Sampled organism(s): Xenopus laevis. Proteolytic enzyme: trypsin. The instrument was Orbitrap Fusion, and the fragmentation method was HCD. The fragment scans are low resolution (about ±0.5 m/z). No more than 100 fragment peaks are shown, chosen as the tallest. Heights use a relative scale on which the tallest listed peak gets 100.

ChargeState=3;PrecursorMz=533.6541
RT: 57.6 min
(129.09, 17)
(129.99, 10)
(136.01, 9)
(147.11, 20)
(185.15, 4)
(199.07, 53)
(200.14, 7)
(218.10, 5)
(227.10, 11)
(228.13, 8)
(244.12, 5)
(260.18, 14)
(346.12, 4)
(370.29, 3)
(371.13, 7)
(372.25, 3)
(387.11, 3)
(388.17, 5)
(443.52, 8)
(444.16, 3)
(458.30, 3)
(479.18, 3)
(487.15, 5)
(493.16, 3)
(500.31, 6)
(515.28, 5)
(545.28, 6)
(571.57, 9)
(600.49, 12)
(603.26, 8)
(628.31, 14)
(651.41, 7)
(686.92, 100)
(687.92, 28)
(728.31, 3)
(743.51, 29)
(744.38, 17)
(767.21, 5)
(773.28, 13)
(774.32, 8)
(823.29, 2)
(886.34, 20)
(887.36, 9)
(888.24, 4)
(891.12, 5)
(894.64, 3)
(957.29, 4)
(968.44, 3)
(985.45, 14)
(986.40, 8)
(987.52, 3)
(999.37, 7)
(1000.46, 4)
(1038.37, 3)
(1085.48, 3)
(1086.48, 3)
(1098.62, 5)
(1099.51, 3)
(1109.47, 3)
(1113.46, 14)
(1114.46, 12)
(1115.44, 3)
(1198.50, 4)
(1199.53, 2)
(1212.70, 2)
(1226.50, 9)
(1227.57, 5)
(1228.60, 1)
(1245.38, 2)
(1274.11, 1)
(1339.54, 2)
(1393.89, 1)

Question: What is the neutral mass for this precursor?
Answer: 1597.940 Da. Working: subtract the proton mass 1.00728 from the m/z, then multiply by 3.

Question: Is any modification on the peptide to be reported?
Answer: No, none.

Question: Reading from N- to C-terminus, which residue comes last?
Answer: K, lysine.

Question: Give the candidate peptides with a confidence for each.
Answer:
* IIATRSEIDLVQIK: 95%

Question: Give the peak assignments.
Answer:
147.11,y1
260.18,y2
388.17,y3
487.15,y4
244.12,y4^2+
600.49,y5
479.18,y8^2+
651.41,y11^2+
686.92,y12^2+
743.51,y13^2+
227.10,b2
999.37,b9
500.31,b9^2+
129.09,y1-18
370.29,y3-18
199.07,a2
1000.46,b9 13C

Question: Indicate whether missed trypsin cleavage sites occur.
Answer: Missed after R5; count 1.

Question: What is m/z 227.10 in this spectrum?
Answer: The ion at m/z 227.10 is b2, corresponding to the first 2 residues (II), charge 1+.